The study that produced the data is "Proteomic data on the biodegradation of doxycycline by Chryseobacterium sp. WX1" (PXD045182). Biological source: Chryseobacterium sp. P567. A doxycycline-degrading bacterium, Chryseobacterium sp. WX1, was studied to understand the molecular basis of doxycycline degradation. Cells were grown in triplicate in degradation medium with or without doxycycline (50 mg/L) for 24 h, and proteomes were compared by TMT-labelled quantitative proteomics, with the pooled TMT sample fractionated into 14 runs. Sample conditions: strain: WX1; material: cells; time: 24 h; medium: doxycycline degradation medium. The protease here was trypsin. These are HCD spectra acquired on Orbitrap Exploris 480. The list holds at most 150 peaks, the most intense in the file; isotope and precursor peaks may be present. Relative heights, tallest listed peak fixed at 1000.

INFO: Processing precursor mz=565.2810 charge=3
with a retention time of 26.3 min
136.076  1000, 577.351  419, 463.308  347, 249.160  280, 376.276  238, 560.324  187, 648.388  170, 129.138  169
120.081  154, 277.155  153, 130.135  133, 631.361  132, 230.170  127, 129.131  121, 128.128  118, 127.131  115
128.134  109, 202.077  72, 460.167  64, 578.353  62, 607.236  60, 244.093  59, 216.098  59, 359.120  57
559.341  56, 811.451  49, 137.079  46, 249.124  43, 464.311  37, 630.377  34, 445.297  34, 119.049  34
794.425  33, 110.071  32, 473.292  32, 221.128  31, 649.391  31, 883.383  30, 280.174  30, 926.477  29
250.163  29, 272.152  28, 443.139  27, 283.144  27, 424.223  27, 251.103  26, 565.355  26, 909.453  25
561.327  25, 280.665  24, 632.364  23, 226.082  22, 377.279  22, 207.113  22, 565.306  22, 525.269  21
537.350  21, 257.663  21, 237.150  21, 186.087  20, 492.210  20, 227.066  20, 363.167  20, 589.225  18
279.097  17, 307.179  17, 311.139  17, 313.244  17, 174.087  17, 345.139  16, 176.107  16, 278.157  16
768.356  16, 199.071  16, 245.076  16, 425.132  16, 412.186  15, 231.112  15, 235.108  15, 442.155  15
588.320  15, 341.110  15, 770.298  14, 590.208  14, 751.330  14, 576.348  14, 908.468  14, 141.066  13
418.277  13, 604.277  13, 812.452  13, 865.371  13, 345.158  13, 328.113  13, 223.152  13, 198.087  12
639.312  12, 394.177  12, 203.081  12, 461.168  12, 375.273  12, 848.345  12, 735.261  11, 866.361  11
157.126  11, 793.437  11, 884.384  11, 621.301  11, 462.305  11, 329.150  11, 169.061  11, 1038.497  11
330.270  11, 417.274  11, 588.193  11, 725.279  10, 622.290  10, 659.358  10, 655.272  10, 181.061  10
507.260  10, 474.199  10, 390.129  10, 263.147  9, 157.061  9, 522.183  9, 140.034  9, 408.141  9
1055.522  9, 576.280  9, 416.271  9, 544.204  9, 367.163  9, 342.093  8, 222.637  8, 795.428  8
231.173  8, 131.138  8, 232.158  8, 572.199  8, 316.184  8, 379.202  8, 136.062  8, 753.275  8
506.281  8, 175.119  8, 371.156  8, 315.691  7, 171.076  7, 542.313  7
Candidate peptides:
1. LYFTNEDYANSK(tmt) (prob. 0.99)
Calculated mass: 1692.8198 Da; Error: +0.8 ppm; Bond coverage: 10 of 11; Observed mass: 1692.821 Da
Fragment annotation:
136.076	imm. Y
577.351	y3
463.308	y2
249.160	a2
376.276	y1
560.324	y3-NH3
648.388	y4
129.138	reporter
120.081	imm. F
277.155	b2
130.135	reporter
631.361	y4-NH3
230.170	tag ion
129.131	reporter
128.128	reporter
127.131	reporter
128.134	reporter
460.167	internal-TNED
578.353	y3 iso1
244.093	internal-NE
216.098	internal-TN
359.120	internal-NED
559.341	y3-H2O
811.451	y5
137.079	imm. Y iso1
249.124	internal-FT
464.311	y2 iso1
630.377	y4-H2O
445.297	y2-H2O
794.425	y5-NH3
221.128	internal-FT-CO
649.391	y4 iso1
883.383	b7
280.174	y3-H2O++
926.477	y6
250.163	a2 iso1
283.144	internal-YF-CO
424.223	b3
251.103	internal-DY-CO
909.453	y6-NH3
561.327	y3-NH3 iso1
280.665	y3-NH3++
632.364	y4-NH3 iso1
226.082	internal-NE-H2O
377.279	y1 iso1
207.113	internal-YA-CO
525.269	b4
186.087	internal-AN
492.210	internal-FTNE
227.066	internal-ED-H2O
363.167	internal-FTN
279.097	internal-DY
311.139	internal-YF
345.139	internal-TNE
278.157	b2 iso1
768.356	b6
245.076	internal-ED
412.186	internal-YFT
231.112	internal-FT-H2O
235.108	internal-YA
341.110	internal-NED-H2O
751.330	b6-NH3
908.468	y6-H2O
812.452	y5 iso1
865.371	b7-H2O
345.158	internal-FTN-H2O
223.152	y2-H2O++
198.087	internal-TN-H2O
639.312	b5
394.177	internal-YFT-H2O
461.168	internal-TNED iso1
866.361	b7-NH3
793.437	y5-H2O
884.384	b7 iso1
621.301	b5-H2O
1038.497	y7-NH3
622.290	b5-NH3
507.260	b4-H2O
390.129	internal-EDY-H2O
522.183	internal-NEDY
408.141	internal-EDY
1055.522	y7
576.280	y8-H2O++
795.428	y5-NH3 iso1
231.173	tag ion iso1
131.138	reporter
232.158	y2++
316.184	y4-NH3++
315.691	y4-H2O++